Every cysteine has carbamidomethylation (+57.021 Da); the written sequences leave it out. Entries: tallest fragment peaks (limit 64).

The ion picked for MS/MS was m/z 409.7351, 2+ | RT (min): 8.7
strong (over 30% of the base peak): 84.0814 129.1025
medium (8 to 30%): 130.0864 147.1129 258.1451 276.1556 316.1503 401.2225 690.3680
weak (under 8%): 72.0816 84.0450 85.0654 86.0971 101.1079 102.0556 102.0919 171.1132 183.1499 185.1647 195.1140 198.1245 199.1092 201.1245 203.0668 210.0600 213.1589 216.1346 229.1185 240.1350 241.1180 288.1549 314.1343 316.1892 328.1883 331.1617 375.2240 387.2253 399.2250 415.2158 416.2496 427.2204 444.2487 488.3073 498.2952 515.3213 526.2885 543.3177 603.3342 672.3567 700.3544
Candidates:
#1 KSDLVEK [0.99]
Modifications: none; Chemical formula: C35H63N9O13; Calculated monoisotopic mass: 817.4545 Da; Precursor mass error: +1.4 ppm; Share of listed intensity explained: 92%; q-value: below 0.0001; Measured neutral mass: 817.456 Da
What each peak is: 147.1129: y1; 276.1556: y2; 375.2240: y3; 488.3073: y4; 603.3342: y5; 690.3680: y6; 216.1346: b2; 331.1617: b3; 444.2487: b4; 543.3177: b5; 672.3567: b6; 129.1025: y1-H2O; 130.0864: y1-NH3; 258.1451: y2-H2O; 198.1245: b2-H2O; 199.1092: b2-NH3; 314.1343: b3-NH3; 427.2204: b4-NH3; 526.2885: b5-NH3; 101.1079: a1; 416.2496: a4; 515.3213: a5; 401.2225: parent-NH3 2+; 185.1647: int(LV-CO); 201.1245: int(DL-CO); 203.0668: int(SD); 213.1589: int(LV); 229.1185: int(DL); 316.1503: int(SDL); 328.1883: int(DLV); 415.2158: int(SDLV); 72.0816: immonium V; 84.0450: immonium E-H2O; 84.0814: immonium K-NH3; 86.0971: immonium L/I; 102.0556: immonium E

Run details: The study's record names Caenorhabditis elegans and Homo sapiens. Digest: trypsin. Note that the data were acquired on Q Exactive HF with HCD fragmentation.